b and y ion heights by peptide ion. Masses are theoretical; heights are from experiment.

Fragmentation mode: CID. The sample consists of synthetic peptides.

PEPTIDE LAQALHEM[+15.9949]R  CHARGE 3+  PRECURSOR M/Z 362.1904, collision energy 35
161.58;1 <y2 2+>
175.12;1 <y1>
185.13;23 <b2>
226.10;1 <y3 2+>
294.63;5 <y4 2+>
313.19;3 <b3>
317.69;2 <b6 2+>
322.15;2 <y2>
351.17;5 <y5 2+>
382.21;1 <b7 2+>
384.22;1 <b4>
386.69;16 <y6 2+>
450.72;100 <y7 2+>
451.20;58 <y3>
455.73;1 <b8 2+>
486.24;66 <y8 2+>
497.31;1 <b5>
588.26;2 <y4>
634.37;1 <b6>
701.34;1 <y5>
772.38;1 <y6>

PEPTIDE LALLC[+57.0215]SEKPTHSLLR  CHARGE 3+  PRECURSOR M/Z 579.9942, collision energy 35
175.12;1 <y1>
185.13;8 <b2>
201.15;1 <y3 2+>
288.20;3 <y2>
298.21;17 <b3>
313.19;3 <y5 2+>
401.29;9 <y3>
411.30;6 <b4>
412.24;8 <y7 2+>
458.25;4 <b8 2+>
476.29;26 <y8 2+>
488.32;8 <y4>
540.81;5 <y9 2+>
557.30;3 <b10 2+>
571.33;41 <b5>
584.33;3 <y10 2+>
625.38;6 <y5>
625.83;6 <b11 2+>
658.36;1 <b6>
664.34;100 <y11 2+>
669.35;2 <b12 2+>
720.89;78 <y12 2+>
726.43;3 <y6>
777.43;95 <y13 2+>
782.43;4 <b14 2+>
787.40;6 <b7>
812.95;31 <y14 2+>
823.48;12 <y7>
915.50;3 <b8>
951.57;1 <y8>
1012.55;1 <b9>
1080.62;1 <y9>
1113.60;1 <b10>
1167.65;1 <y10>

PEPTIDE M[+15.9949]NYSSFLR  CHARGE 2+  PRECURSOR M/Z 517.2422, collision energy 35
175.12;8 <y1>
262.09;30 <b2>
288.20;17 <y2>
305.17;1 <y5 2+>
386.70;1 <y6 2+>
425.15;54 <b3>
435.27;15 <y3>
443.72;1 <y7 2+>
512.18;1 <b4>
522.30;18 <y4>
599.21;1 <b5>
609.34;100 <y5>
746.28;1 <b6>
772.40;53 <y6>
859.37;3 <b7>
886.44;6 <y7>

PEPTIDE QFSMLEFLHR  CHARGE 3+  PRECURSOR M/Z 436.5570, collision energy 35
175.12;3 <y1>
213.13;3 <y3 2+>
276.13;3 <b2>
286.67;20 <y4 2+>
312.18;10 <y2>
351.19;48 <y5 2+>
363.17;3 <b3>
407.73;96 <y6 2+>
425.26;100 <y3>
473.25;27 <y7 2+>
494.21;1 <b4>
516.77;75 <y8 2+>
567.28;2 <b9 2+>
572.33;10 <y4>
590.30;12 <y9 2+>
607.29;3 <b5>
701.37;3 <y5>
736.33;3 <b6>
814.46;1 <y6>
883.40;1 <b7>
996.49;1 <b8>

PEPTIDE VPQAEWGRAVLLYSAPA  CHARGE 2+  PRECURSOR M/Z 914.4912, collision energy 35
258.14;2 <y3>
325.19;1 <b3>
345.18;9 <y4>
396.22;1 <b4>
462.74;1 <b8 2+>
498.26;4 <b9 2+>
508.24;36 <y5>
525.27;2 <b5>
559.32;1 <y11 2+>
604.33;10 <b11 2+>
621.32;14 <y6>
652.36;3 <y12 2+>
660.87;24 <b12 2+>
711.35;7 <b6>
734.41;13 <y7>
742.41;81 <b13 2+>
752.40;1 <y14 2+>
768.37;4 <b7>
785.92;24 <b14 2+>
816.43;2 <y15 2+>
833.48;2 <y8>
864.96;4 <y16 2+>
869.97;16 <b16 2+>
904.51;1 <y9>
924.47;5 <b8>
995.51;15 <b9>
1060.61;2 <y10>
1094.57;47 <b10>
1117.64;7 <y11>
1207.66;45 <b11>
1303.72;5 <y12>
1320.74;100 <b12>
1432.76;1 <y13>
1483.81;44 <b13>
1503.80;1 <y14>
1570.84;13 <b14>
1641.87;95 <b15>

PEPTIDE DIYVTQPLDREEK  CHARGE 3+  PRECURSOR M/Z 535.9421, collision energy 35
203.10;1 <y3 2+>
229.12;56 <b2>
276.16;4 <y2>
281.15;2 <y4 2+>
392.18;26 <b3>
395.21;2 <y6 2+>
405.20;2 <y3>
443.74;3 <y7 2+>
491.25;24 <b4>
507.76;21 <y8 2+>
558.29;69 <y9 2+>
561.30;2 <y4>
592.30;10 <b5>
601.31;4 <b10 2+>
607.82;100 <y10 2+>
665.84;6 <b11 2+>
676.33;2 <y5>
689.35;19 <y11 2+>
720.36;2 <b6>
730.36;27 <b12 2+>
745.90;1 <y12 2+>
789.41;1 <y6>
817.41;1 <b7>
886.46;2 <y7>
930.49;1 <b8>
1014.52;1 <y8>
1045.52;1 <b9>
1115.57;1 <y9>
1201.62;1 <b10>
1214.64;1 <y10>
1330.66;1 <b11>

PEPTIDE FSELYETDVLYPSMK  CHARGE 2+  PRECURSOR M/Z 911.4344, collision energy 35
278.15;2 <y2>
364.15;3 <b3>
365.19;4 <y3>
419.23;1 <y7 2+>
462.24;100 <y4>
477.23;6 <b4>
527.27;1 <y9 2+>
591.79;1 <y10 2+>
625.30;79 <y5>
640.30;6 <b5>
673.32;1 <y11 2+>
729.86;1 <y12 2+>
738.39;26 <y6>
769.34;7 <b6>
794.38;2 <y13 2+>
837.45;10 <y7>
837.90;10 <y14 2+>
870.39;5 <b7>
952.48;16 <y8>
985.41;6 <b8>
1053.53;26 <y9>
1084.48;16 <b9>
1182.57;34 <y10>
1197.57;50 <b10>
1345.63;26 <y11>
1360.63;64 <b11>
1457.68;1 <b12>
1458.72;5 <y12>
1544.72;1 <b13>
1587.76;1 <y13>
1674.79;1 <y14>
1675.76;2 <b14>